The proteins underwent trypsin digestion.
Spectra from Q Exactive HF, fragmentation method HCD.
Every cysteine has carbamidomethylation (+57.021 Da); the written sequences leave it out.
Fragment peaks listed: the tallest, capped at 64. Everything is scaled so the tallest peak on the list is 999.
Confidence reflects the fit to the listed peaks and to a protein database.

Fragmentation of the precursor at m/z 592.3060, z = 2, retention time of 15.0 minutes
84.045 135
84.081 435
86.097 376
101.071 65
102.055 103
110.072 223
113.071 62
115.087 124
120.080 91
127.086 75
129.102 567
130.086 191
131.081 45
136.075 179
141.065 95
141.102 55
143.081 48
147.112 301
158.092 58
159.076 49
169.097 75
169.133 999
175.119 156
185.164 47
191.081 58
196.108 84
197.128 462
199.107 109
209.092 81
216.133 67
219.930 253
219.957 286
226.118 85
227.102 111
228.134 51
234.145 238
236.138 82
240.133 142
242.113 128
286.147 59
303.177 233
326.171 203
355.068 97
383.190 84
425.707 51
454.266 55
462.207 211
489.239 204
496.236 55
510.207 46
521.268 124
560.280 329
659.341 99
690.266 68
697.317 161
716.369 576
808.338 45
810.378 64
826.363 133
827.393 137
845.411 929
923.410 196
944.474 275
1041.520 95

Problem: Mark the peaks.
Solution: 84.045 = E-18 immonium | 101.071 = Q immonium | 102.055 = E immonium | 115.087 = a2 | 143.081 = b2 | 158.092 = y1-17 | 175.119 = y1 | 228.134 = internal GVA | 240.133 = b3 | 286.147 = y2-17 | 303.177 = y2 | 326.171 = internal PVE | 383.190 = internal PVEG | 489.239 = y4 | 521.268 = y10(2+) | 560.280 = y5 | 659.341 = y6 | 716.369 = y7 | 827.393 = y8-18 | 845.411 = y8 | 944.474 = y9 | 1041.520 = y10

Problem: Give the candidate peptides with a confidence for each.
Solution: AAPVEGVAGEQR, 99%